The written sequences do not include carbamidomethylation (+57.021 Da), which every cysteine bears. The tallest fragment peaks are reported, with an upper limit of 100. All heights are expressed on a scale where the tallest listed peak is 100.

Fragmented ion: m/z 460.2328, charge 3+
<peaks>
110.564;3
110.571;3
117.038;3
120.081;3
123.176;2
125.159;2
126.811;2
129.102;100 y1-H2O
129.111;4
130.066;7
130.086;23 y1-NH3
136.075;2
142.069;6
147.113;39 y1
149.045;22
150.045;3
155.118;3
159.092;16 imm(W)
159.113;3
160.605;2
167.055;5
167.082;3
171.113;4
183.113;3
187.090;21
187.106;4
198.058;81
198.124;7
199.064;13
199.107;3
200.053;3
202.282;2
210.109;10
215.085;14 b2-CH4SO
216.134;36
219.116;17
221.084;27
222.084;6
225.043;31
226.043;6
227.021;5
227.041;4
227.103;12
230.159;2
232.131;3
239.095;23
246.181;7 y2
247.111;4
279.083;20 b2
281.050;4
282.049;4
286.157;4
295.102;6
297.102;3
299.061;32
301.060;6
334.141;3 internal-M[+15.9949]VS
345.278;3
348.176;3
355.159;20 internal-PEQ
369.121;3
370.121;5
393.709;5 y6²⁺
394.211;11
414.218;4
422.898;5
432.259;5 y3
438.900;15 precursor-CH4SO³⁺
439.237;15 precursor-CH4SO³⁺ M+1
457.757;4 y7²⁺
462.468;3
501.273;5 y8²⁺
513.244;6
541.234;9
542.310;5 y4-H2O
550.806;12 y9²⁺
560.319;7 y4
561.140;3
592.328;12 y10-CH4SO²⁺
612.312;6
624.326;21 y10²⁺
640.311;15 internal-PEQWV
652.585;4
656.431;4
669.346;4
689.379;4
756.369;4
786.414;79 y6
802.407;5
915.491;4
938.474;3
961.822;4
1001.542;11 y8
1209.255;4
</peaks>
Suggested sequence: MM[+15.9949]VSKPEQWVK (fairly high, 90%); else M[+15.9949]MVSKPEQWVK (very low, 10%)
Positional isomers that this scan does not fully resolve.
Chemical formula: C61H99N15O17S2
Monoisotopic mass: 1377.6785 Da
Precursor mass error: -1.4 ppm
Residues the ladder does not order: P6-E7

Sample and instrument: Organism: Homo sapiens. MS/MS fragmentation: HCD.